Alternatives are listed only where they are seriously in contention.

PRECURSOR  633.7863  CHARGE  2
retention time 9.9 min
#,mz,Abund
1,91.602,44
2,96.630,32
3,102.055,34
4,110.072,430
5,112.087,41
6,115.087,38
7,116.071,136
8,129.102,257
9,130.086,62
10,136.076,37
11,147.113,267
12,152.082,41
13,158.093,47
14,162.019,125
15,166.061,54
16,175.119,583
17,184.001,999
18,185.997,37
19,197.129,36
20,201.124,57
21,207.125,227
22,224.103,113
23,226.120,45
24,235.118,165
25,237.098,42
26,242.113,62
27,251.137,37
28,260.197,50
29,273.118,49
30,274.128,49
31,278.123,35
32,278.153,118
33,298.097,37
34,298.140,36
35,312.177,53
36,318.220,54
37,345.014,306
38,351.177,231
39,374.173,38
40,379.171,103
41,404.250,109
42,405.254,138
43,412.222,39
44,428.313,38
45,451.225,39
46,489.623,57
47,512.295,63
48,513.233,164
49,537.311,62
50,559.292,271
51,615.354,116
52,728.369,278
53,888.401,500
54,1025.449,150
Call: SGPHC(cam)SESIHR (0.99)
Formula: C50H79N19O18S
Theoretical neutral mass: 1265.5571 Da
Precursor error: +0.7 ppm
Explained intensity: 39%
Bonds covered: 6 of 10
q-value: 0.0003
From protein: Lysosomal Pro-X carboxypeptidase (PRCP, P42785)
Neutral mass: 1265.558 Da
Stretches of unproven order: S1-P3, S6-E7, S8-I9
Fragment assignments:
- y1, 175.119
- y7, 888.401
- Imm-H, 110.072
- y6, 728.369
- a4, 351.177
- y8 2+, 513.233
- y8, 1025.449
- b3-H2O, 224.103
- b4, 379.171
- y4, 512.295
- b3, 242.113
- y2, 312.177
- y1-NH3, 158.093
- Imm-R-NH3, 112.087
- Imm-E, 102.055

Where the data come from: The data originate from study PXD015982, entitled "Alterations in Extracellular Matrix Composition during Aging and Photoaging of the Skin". Material from Homo sapiens was analysed. Recorded for this sample: material: skin, inner arm (sun-protected); extract: cellular fraction (NaCl/CHAPS). Protease for the digest: trypsin. The spectra were recorded on LTQ Orbitrap Velos.